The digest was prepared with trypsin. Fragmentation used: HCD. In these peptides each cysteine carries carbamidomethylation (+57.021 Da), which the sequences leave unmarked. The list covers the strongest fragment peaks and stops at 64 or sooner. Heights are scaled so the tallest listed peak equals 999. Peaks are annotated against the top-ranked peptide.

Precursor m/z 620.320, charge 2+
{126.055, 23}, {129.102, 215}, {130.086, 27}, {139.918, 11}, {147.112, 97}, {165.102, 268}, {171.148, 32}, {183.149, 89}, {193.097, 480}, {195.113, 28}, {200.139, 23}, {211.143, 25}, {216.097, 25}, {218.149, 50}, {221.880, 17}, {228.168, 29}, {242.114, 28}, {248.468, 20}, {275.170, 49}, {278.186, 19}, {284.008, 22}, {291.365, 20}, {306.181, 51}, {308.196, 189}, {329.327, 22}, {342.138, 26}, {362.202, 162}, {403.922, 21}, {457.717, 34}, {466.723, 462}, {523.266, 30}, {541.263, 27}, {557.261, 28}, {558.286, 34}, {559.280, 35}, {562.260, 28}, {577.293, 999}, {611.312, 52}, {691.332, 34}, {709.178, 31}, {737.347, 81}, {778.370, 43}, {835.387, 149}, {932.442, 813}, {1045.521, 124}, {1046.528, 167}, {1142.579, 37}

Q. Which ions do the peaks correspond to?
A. 147.112 -> y1 +K, 218.149 -> y2 +A, 275.170 -> y3 +G, 362.202 -> y4 +S, 577.293 -> y6 +SQ, 691.332 -> y8 +GG, 778.370 -> y9 +S, 835.387 -> y10 +G, 932.442 -> y11 +P, 466.723 -> y11(2+), 1045.521 -> y12 +L, 523.266 -> y12(2+), 1142.579 -> y13 +P, 195.113 -> b2 +PP, 308.196 -> b3 +L, 129.102 -> y1-H2O, 130.086 -> y1-NH3, 200.139 -> y2-H2O, 559.280 -> y6-H2O, 457.717 -> y11-H2O(2+), 611.312 -> p-H2O(2+), 183.149 -> internal PL-CO, 211.143 -> internal PL, 216.097 -> internal SQ, 242.114 -> internal PGS

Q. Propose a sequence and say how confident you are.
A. PPLPGSGGSQSGAK
How sure: almost certain, 99%
Other possibilities: none found